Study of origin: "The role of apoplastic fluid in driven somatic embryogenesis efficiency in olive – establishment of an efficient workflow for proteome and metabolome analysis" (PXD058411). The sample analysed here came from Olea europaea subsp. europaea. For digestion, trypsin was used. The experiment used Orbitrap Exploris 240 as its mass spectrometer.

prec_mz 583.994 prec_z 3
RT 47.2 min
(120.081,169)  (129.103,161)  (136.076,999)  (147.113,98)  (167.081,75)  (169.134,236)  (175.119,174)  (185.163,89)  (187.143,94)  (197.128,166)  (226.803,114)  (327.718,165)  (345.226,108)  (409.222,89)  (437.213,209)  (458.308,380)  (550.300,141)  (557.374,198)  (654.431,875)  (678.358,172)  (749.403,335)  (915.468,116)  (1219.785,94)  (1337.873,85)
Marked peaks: y1 (175.119), y3 (345.226), y4 (458.308), y5 (557.374), y6 (654.431), y6^2 (327.718), b4 (437.213), b5 (550.300), b7 (678.358), b8 (749.403), b10-H2O (915.468), a4 (409.222), internal PV-CO (169.134), internal PV (197.128), imm Y (136.076)
Best match: DALHLAGAPSYPVLLGR (99%)
Modifications: none | Chemical formula: C80H128N22O22 | Monoisotopic mass: 1748.9574 Da | Explained intensity: 82% | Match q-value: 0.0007 | Source protein: Peroxidase (OLEA9_A099911, A0A8S0SAY0) | Residues: 141-157 | Species: Olea europaea | Residues whose order the peaks leave open: D1-H4, A6-G7, P9-Y11, L15-G16